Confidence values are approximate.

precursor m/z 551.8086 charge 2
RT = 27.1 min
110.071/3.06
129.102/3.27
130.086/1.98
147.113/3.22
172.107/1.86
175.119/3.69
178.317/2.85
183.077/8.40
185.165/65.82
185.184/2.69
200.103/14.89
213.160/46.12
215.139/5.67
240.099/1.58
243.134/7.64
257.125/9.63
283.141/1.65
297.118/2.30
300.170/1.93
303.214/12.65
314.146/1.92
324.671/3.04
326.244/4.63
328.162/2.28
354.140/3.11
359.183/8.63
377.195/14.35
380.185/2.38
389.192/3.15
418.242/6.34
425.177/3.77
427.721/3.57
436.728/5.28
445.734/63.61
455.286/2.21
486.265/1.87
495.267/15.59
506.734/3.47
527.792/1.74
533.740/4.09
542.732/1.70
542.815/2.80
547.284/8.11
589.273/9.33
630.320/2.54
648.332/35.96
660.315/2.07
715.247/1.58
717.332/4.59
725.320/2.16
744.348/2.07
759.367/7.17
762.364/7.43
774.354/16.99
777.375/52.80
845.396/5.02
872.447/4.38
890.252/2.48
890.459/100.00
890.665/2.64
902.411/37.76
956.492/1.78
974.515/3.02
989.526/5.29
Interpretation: LVIETEDRK
Est. probability: 99%
Other contenders: -
Formula: C47H83N13O17 | Calculated monoisotopic mass: 1101.6030 Da | Backbone bonds with an ion: 8 of 8 | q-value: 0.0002 | Precursor neutral mass: 1101.603 Da
Ions assigned:
y1-H2O+ 129.102
y1-NH3+ 130.086
y1+ 147.113
a2+ 185.165
b2+ 213.160
int. IE-CO 215.139
int. IE 243.134
y2+ 303.214
y5++ 324.671
b3+ 326.244
y6-H2O++ 380.185
y6++ 389.192
y3+ 418.242
y7-H2O++ 436.728
y7++ 445.734
b4+ 455.286
y8-H2O++ 486.265
y8++ 495.267
y4+ 547.284
y5-H2O+ 630.320
y5+ 648.332
y6-H2O+ 759.367
y6+ 777.375
y7-H2O+ 872.447
y7+ 890.459
y8+ 989.526

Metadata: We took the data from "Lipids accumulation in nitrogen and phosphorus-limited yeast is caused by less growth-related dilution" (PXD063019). Species in the dataset: Yarrowia lipolytica and Rhodotorula toruloides. Sample details: strain: IFO0880; material: cells; method: label-free data-dependent acquisition, Orbitrap Fusion Lumos. The digest was prepared with trypsin. Fragmentation type: HCD.